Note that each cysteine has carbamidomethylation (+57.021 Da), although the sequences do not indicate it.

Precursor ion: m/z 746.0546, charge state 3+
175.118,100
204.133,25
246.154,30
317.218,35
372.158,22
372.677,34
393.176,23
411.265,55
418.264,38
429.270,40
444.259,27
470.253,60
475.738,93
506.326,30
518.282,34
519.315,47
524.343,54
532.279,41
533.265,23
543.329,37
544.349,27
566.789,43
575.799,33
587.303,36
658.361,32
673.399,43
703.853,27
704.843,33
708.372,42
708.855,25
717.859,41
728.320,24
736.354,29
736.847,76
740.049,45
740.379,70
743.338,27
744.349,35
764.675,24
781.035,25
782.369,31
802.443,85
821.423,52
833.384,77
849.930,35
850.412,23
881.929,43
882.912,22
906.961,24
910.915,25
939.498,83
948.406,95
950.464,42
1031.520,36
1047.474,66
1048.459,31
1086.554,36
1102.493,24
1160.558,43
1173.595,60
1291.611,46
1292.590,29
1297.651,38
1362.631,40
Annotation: 175.12 (y(1)), 470.25 (y(7)^2+), 475.74 (b(8)^2+), 532.28 (b(9)^2+), 544.35 (y(4)), 566.79 (b(10)-H2O^2+), 575.80 (b(10)^2+), 587.30 (y(9)^2+), 673.40 (y(5)), 708.37 (y(11)^2+), 708.86 (b(12)-H2O^2+), 717.86 (b(12)^2+), 740.05 (parent-H2O^3+), 740.38 (parent-NH3^3+), 782.37 (b(13)^2+), 802.44 (y(6)), 821.42 (b(7)), 939.50 (y(7)), 950.46 (b(8)), 1031.52 (b(17)^2+), 1086.55 (y(8)), 1173.60 (y(9)), 1297.65 (b(11))
Sequences that fit:
* LREGLHDEISFHEEQIKR: very high
Modifications: none; Molecular formula: C97H154N30O31; Monoisotopic mass: 2235.1396 Da; Error: +1.0 ppm; Bonds covered: 9 of 17; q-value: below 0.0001; Source protein: Regulatory protein zeste (A0A7M7TA91); Location: 469-486; Neutral mass: 2235.142 Da

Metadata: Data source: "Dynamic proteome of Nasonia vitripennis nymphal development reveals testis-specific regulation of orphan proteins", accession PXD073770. The sample analysed here came from Nasonia vitripennis. Proteolysis was carried out with trypsin. Source instrument: Q Exactive HF.